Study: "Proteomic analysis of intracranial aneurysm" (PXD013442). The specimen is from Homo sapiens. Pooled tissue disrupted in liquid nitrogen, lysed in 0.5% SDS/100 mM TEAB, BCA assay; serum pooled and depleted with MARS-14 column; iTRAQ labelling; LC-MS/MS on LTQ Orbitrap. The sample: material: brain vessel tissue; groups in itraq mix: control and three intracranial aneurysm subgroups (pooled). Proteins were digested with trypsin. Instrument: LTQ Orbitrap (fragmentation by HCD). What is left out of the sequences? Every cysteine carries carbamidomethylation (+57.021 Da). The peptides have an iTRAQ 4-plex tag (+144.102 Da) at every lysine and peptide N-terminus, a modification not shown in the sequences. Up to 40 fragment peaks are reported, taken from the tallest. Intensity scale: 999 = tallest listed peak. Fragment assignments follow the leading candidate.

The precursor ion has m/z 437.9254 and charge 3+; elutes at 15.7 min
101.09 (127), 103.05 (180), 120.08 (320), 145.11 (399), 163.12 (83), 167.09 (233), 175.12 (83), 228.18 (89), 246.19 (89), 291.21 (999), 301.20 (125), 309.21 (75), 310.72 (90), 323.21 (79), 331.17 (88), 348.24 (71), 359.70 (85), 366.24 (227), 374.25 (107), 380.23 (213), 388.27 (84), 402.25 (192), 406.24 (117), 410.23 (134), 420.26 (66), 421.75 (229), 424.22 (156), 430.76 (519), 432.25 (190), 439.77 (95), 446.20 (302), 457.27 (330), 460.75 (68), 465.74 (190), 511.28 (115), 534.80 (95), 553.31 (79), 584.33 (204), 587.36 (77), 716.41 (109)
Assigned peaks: y1+ +K (291.21), y2+ +D (406.24), y3+ +F (553.31), y6++ +KEN (534.80), b3++ +VKE (323.21), b4++ +N (380.23), b6++ +FD (511.28), precursor-NH3+++ (432.25), imm(F) (120.08), whole tag (145.11)
Proposed peptide: VKENFDK (confidence 99%)
PTMs: only the fixed ones
Theoretical neutral mass: 1310.7560 Da
Backbone bonds with an ion: 5 of 6
Observed mass: 1310.754 Da
Order taken from the database: K2-E3